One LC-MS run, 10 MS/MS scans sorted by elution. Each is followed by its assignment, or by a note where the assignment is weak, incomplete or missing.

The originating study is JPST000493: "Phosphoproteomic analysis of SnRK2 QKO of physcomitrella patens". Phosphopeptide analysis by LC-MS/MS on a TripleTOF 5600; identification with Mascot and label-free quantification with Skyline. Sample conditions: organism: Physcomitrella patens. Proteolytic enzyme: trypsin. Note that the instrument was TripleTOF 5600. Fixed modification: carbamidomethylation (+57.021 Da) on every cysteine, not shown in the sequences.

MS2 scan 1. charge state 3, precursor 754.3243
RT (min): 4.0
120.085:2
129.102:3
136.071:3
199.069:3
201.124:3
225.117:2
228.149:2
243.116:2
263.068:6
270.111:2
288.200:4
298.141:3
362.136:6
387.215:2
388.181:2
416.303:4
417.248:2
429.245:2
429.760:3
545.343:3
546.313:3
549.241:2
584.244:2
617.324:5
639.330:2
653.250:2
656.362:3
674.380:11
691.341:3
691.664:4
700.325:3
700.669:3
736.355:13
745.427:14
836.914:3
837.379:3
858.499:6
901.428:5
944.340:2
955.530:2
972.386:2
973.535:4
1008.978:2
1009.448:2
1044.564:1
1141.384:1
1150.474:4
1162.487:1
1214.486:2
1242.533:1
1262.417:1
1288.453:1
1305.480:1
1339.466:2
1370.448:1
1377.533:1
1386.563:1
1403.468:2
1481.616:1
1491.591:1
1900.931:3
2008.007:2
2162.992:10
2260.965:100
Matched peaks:
mz,ion
416.303,y3
545.343,y4
674.380,y5
745.427,y6
858.499,y7
429.760,y7 2+
973.535,y8
1044.564,y9
263.068,b2
362.136,b3
1288.453,b10
1403.468,b11
129.102,y1-H2O
656.362,y5-H2O
955.530,y8-H2O
836.914,y14-H3PO4 2+
901.428,y15-H3PO4 2+
1900.931,y16-H3PO4
298.141,b3-CH4SO
1305.480,b11-H3PO4
1339.466,b11-CH4SO
653.250,b11-H3PO4 2+
2260.965,precursor
Best candidate: M(+15.99)DVENRECS(+79.97)ADLAEELRK
Confidence in the match: confident
Next best: none in contention
Elemental formula: C86H146N27O38PS2; Backbone bonds with an ion: 9 of 17; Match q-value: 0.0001; Residues whose order the peaks leave open: M1-D2, E4-S9, L16-K18

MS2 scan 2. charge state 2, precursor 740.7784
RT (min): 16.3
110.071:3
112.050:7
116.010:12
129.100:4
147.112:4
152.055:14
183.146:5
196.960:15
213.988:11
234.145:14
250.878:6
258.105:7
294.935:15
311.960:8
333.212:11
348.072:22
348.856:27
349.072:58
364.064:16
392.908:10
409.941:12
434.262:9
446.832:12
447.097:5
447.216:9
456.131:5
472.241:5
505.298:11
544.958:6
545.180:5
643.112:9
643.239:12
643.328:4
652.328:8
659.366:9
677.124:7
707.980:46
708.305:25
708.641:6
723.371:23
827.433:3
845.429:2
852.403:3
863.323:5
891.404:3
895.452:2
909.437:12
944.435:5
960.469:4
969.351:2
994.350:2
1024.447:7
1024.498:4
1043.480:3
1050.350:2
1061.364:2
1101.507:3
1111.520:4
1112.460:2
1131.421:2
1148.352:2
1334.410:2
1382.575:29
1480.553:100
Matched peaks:
mz,ion
147.112,y1
234.145,y2
333.212,y3
434.262,y4
505.298,y5
652.328,y6
723.371,y7
852.403,y8
909.437,y9
1024.447,y10
1148.352,b11
960.469,y10-CH4SO
1050.350,b11-H3PO4
1480.553,precursor
Best candidate: SDSS(+79.97)DGEAM(+15.99)ATVSK
Confidence in the match: tentative
Next best: S(+79.97)DSSDGEAM(+15.99)ATVSK - doubtful; SDS(+79.97)SDGEAM(+15.99)ATVSK - doubtful
The peaks do not settle the modification site.

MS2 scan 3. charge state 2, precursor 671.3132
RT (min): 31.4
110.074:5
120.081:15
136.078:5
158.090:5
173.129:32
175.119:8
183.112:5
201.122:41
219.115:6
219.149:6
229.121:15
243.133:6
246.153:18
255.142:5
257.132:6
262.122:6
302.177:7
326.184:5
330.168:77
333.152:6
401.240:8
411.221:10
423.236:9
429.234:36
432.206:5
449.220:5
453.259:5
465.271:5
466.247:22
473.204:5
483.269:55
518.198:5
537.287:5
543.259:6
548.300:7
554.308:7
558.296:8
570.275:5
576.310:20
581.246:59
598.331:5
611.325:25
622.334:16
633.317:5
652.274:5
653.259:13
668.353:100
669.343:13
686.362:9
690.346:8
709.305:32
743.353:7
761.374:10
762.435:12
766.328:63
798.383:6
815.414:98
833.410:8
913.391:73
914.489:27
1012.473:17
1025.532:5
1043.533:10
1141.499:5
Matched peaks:
mz,ion
175.119,y1
246.153,y2
581.246,y5
652.274,y6
709.305,y7
766.328,y8
913.391,y9
1012.473,y10
1141.499,y11
201.122,b2
330.168,b3
429.234,b4
576.310,b5
633.317,b6
690.346,b7
761.374,b8
158.090,y1-NH3
483.269,y5-H3PO4
554.308,y6-H3PO4
611.325,y7-H3PO4
668.353,y8-H3PO4
815.414,y9-H3PO4
914.489,y10-H3PO4
1043.533,y11-H3PO4
183.112,b2-H2O
411.221,b4-H2O
558.296,b5-H2O
173.129,a2
401.240,a4
622.334,precursor-H3PO4 2+
243.133,int LE
120.081,Imm-F
Best candidate: SLEVFGGAPAS(+79.97)AR
Confidence in the match: confident
Next best: none in contention
Elemental formula: C55H89N16O21P; Backbone bonds with an ion: 9 of 12; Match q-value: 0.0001; Residues whose order the peaks leave open: S1-L2, P9-S11

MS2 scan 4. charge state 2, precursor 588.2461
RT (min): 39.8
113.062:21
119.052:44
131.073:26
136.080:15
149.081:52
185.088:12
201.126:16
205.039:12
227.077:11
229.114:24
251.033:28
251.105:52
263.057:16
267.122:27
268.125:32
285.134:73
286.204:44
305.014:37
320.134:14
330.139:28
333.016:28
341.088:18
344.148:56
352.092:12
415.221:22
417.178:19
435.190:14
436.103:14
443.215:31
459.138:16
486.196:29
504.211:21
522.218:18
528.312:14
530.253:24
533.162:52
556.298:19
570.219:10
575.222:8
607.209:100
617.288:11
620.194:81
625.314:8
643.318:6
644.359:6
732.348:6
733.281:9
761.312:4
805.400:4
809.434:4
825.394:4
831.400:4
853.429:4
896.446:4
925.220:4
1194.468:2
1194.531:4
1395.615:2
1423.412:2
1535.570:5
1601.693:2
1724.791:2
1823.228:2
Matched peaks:
mz,ion
533.162,y4
620.194,y5
733.281,y6
229.114,b2
344.148,b3
443.215,b4
556.298,b5
643.318,b6
251.105,y2-H3PO4
435.190,y4-H3PO4
522.218,y5-H3PO4
625.314,b6-H2O
896.446,b9-H3PO4
201.126,a2
415.221,a4
352.092,int PSS(+79.97)
Best candidate: IDDVISPSS(+79.97)Y
Confidence in the match: fairly confident
Next best: IDDVISPS(+79.97)SY - doubtful
The peaks do not settle the modification site.
Elemental formula: C48H75N10O22P; Backbone bonds with an ion: 5 of 9; Residues whose order the peaks leave open: I1-D2, P7-Y10

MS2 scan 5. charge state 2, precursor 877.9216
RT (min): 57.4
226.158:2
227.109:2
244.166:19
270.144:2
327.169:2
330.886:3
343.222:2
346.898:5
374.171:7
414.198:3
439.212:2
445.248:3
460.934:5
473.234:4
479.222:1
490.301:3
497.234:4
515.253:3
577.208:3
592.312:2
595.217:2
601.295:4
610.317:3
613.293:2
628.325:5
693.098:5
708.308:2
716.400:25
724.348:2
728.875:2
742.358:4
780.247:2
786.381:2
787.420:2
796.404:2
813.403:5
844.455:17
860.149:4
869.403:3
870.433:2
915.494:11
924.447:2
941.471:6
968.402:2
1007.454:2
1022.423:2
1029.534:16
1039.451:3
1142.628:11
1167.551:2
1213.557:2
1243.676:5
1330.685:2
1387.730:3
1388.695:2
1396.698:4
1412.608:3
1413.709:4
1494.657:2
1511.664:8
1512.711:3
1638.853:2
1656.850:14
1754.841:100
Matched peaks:
mz,ion
244.166,y2
490.301,y4
716.400,y6
787.420,y7
844.455,y8
915.494,y9
1029.534,y10
1142.628,y11
1243.676,y12
1330.685,y13
1387.730,y14
968.402,b10
1039.451,b11
1412.608,b14
1511.664,b15
728.875,y15-H3PO4 2+
270.144,b3-H3PO4
327.169,b4-H3PO4
414.198,b5-H3PO4
515.253,b6-H3PO4
595.217,b6-H2O
628.325,b7-H3PO4
708.308,b7-H2O
813.403,b9-H3PO4
870.433,b10-H3PO4
941.471,b11-H3PO4
1022.423,b11-NH3
1167.551,b13-H3PO4
1413.709,b15-H3PO4
1494.657,b15-NH3
869.403,precursor-NH3 2+
1754.841,precursor
374.171,int PEF
Best candidate: SLS(+79.97)GSTLNAGAPEFVPK
Confidence in the match: leaning
Next best: S(+79.97)LSGSTLNAGAPEFVPK - doubtful
The peaks do not settle the modification site.

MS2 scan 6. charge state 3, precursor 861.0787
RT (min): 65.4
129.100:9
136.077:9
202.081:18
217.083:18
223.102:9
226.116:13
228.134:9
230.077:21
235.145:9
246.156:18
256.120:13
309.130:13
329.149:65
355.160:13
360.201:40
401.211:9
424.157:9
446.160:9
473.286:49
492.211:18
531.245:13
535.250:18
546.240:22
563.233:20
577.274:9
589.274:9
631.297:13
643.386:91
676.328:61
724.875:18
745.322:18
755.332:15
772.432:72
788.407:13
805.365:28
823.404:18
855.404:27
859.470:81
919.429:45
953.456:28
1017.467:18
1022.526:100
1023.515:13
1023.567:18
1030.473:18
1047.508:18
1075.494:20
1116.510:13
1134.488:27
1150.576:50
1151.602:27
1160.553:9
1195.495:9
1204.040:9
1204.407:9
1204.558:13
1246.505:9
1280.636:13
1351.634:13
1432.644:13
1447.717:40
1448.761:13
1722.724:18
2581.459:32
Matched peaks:
mz,ion
246.156,y2
360.201,y3
473.286,y4
643.386,y6
772.432,y7
859.470,y8
1022.526,y9
1150.576,y11
1447.717,y14
953.456,y18 2+
230.077,b2
329.149,b3
492.211,b4
676.328,b6
805.365,b7
919.429,b8
1134.488,b10
823.404,y16-NH3 2+
1116.510,b10-H2O
202.081,a2
855.404,precursor-NH3 3+
217.083,int SE
228.134,int IN
355.160,int PAEG
136.077,Imm-Y
Best candidate: NDVYAIENQSPAEGAYSEGLINAR
Confidence in the match: confident
Next best: none in contention
Elemental formula: C110H169N31O41; Backbone bonds with an ion: 15 of 23; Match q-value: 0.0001; Residues whose order the peaks leave open: N1-D2, A5-I6, Q9-S10, P11-E13, G14-A15, G19-L20, A23-R24

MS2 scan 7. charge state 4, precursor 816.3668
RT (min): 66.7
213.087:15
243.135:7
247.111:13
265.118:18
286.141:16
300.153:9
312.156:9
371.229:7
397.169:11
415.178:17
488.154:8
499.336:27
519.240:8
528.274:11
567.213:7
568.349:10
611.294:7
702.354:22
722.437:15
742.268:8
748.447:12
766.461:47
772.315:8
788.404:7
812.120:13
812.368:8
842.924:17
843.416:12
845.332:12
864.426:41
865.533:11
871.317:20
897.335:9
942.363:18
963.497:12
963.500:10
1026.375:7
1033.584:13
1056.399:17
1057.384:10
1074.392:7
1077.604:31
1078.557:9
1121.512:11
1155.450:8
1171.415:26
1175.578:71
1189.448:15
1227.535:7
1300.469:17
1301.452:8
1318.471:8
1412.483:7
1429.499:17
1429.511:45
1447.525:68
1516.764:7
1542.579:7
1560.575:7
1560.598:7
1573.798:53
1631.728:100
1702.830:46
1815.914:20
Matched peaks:
mz,ion
499.336,y4
864.426,y7
963.500,y8
1175.578,y10
702.354,y12 2+
1516.764,y13
1573.798,y14
1702.830,y15
1815.914,y16
1074.392,b9
1189.448,b10
1318.471,b11
1447.525,b12
1560.598,b13
845.332,b14 2+
568.349,y5-H3PO4
766.461,y7-H3PO4
865.533,y8-H3PO4
1077.604,y10-H3PO4
842.924,y15-H2O 2+
843.416,y15-NH3 2+
742.268,b6-H2O
871.317,b7-H2O
942.363,b8-H2O
1056.399,b9-H2O
1057.384,b9-NH3
1171.415,b10-H2O
1300.469,b11-H2O
1301.452,b11-NH3
1429.511,b12-H2O
1542.579,b13-H2O
265.118,a2
812.120,precursor-NH3 4+
1631.728,precursor 2+
213.087,int PD
243.135,int EI
286.141,int GLD
300.153,int IEG
312.156,int PDV
415.178,int EGLD
812.368,precursor-NH3 4+ 13C
Best candidate: EYSQDHEANDEEIEGLDLPDVPTS(+79.97)PVRK
Confidence in the match: fairly confident
Next best: none in contention
Elemental formula: C135H209N36O56P; Backbone bonds with an ion: 12 of 27; Residues whose order the peaks leave open: E1-N9, D17-L18, P19-D20, P22-S24, P25-K28

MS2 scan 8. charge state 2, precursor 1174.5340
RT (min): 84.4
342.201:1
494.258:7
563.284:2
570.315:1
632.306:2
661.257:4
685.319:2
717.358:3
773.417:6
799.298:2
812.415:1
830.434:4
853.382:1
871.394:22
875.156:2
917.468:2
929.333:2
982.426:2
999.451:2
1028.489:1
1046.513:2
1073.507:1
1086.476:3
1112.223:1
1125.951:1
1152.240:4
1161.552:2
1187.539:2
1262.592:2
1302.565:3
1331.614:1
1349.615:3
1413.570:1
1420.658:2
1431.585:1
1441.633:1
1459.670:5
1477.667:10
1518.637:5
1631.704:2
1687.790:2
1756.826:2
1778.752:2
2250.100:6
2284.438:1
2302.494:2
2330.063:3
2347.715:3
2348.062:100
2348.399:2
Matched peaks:
mz,ion
494.258,y4
661.257,y5
871.394,y7
999.451,y8
1086.476,y9
1187.539,y10
1302.565,y11
1431.585,y12
1518.637,y13
1631.704,y14
1778.752,y15
342.201,b3
570.315,b5
717.358,b6
830.434,b7
917.468,b8
1046.513,b9
1161.552,b10
1262.592,b11
1349.615,b12
1477.667,b13
1687.790,b15
563.284,y5-H3PO4
773.417,y7-H3PO4
853.382,y7-H2O
982.426,y8-NH3
1413.570,y12-H2O
1420.658,y13-H3PO4
812.415,b7-H2O
1028.489,b9-H2O
1331.614,b12-H2O
1459.670,b13-H2O
1756.826,b16-H3PO4
2348.062,precursor
Best candidate: LLDVEM(+15.99)LSEDTSQPLS(+79.97)PSYK
Confidence in the match: confident
Next best: none in contention
Elemental formula: C98H159N22O40PS; Backbone bonds with an ion: 12 of 19; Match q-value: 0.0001; Residues whose order the peaks leave open: L1-D3, V4-E5, P14-L15, P17-K20

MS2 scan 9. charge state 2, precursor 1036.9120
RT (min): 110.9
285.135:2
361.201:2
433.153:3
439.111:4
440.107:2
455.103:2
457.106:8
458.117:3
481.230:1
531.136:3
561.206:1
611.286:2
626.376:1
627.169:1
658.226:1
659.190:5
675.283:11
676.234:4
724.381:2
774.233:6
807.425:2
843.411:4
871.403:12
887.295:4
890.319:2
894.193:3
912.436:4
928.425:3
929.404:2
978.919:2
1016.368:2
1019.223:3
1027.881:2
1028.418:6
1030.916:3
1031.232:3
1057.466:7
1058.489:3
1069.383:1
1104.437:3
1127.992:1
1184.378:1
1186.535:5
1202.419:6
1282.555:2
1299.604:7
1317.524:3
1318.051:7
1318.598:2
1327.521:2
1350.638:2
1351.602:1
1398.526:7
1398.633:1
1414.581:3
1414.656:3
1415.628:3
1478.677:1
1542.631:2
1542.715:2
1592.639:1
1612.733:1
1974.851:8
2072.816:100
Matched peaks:
mz,ion
531.136,y4
659.190,y5
774.233,y6
887.295,y7
1202.419,y10
1398.526,y12
675.283,b5
871.403,b7
928.425,b8
1057.466,b9
1186.535,b10
1299.604,b11
1542.715,b13
433.153,y4-H3PO4
561.206,y5-H3PO4
676.234,y6-H3PO4
1104.437,y10-H3PO4
1184.378,y10-H2O
1414.581,y13-H3PO4
1542.631,y14-H3PO4
611.286,b5-CH4SO
1282.555,b11-NH3
1478.677,b13-CH4SO
843.411,a7
2072.816,precursor
Best candidate: REM(+15.99)QNPVGEEIDQSS(+79.97)EE
Confidence in the match: tentative
Next best: REM(+15.99)QNPVGEEIDQS(+79.97)SEE - tentative
The peaks do not settle the modification site.

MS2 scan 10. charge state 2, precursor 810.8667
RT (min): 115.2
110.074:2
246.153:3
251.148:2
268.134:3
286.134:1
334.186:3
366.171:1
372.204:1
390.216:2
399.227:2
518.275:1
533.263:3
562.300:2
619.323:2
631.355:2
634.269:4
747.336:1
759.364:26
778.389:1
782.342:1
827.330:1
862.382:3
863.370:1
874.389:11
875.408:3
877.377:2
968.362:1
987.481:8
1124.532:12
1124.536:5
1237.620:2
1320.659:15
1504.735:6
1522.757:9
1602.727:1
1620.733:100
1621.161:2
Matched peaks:
mz,ion
246.153,y2
533.263,y5
759.364,y7
874.389,y8
987.481,y9
1124.532,y10
1237.620,y11
619.323,y11 2+
634.269,b5
747.336,b6
862.382,b7
1320.659,y12-H3PO4
286.134,b3-H3PO4
399.227,b4-H3PO4
1620.733,precursor
110.074,Imm-H
Best candidate: TTT(+79.97)IHIDPETGEAR
Confidence in the match: tentative
Next best: T(+79.97)TTIHIDPETGEAR - doubtful; TT(+79.97)TIHIDPETGEAR - doubtful
The peaks do not settle the modification site.